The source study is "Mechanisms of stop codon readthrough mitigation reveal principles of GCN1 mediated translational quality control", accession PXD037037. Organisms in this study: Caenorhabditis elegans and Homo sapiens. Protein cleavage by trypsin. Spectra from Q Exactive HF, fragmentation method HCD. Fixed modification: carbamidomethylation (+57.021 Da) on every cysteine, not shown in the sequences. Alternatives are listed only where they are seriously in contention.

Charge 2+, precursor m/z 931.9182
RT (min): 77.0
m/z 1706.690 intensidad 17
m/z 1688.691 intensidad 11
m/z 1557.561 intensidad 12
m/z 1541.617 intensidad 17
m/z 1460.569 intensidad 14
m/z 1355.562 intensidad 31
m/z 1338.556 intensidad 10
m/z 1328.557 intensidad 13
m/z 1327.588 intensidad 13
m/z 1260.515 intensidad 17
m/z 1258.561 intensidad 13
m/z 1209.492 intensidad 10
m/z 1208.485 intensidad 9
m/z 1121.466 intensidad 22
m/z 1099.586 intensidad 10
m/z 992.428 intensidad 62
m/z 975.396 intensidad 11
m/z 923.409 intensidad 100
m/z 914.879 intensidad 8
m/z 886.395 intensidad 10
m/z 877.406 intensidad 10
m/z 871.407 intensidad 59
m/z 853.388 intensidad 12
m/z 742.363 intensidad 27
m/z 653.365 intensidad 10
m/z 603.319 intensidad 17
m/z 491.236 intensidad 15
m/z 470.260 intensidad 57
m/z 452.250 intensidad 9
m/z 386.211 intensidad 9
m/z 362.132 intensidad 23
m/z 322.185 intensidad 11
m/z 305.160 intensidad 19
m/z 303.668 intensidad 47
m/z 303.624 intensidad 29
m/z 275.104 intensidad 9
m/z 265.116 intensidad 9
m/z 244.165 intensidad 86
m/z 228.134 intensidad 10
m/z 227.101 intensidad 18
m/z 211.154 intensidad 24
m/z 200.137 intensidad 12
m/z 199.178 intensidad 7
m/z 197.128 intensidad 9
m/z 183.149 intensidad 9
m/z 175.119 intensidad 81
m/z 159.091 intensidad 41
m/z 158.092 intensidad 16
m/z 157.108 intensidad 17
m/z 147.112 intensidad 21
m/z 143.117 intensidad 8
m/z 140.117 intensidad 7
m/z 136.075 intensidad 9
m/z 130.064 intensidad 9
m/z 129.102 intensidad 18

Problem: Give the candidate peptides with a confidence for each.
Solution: RVFAECNDESFWFR - 0.99

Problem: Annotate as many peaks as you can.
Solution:
- precursor-NH3^2+, 923.409
- y1, 175.119
- b8, 992.428
- y6, 871.407
- imm W, 159.091
- b11, 1355.562
- y5, 742.363
- b9, 1121.466
- y2-NH3, 305.160
- b5, 603.319
- y1-H2O, 157.108
- b12, 1541.617
- y13, 1706.690
- y9, 1260.515
- y1-NH3, 158.092
- y3-NH3, 491.236
- y11, 1460.569
- y6-H2O, 853.388
- b8-NH3, 975.396
- y2, 322.185
- b13, 1688.691
- b11-NH3, 1338.556
- b7, 877.406
- b10 iso1, 1209.492
- b10, 1208.485
- b3-NH3, 386.211

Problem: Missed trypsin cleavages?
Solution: It contains 1, located after R1.

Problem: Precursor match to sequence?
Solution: +0.7 ppm, based on a calculated m/z of 931.9176.

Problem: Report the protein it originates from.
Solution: OCIA domain-containing protein 1 (OCIAD1, Q9NX40, Homo sapiens), residues 33 to 46.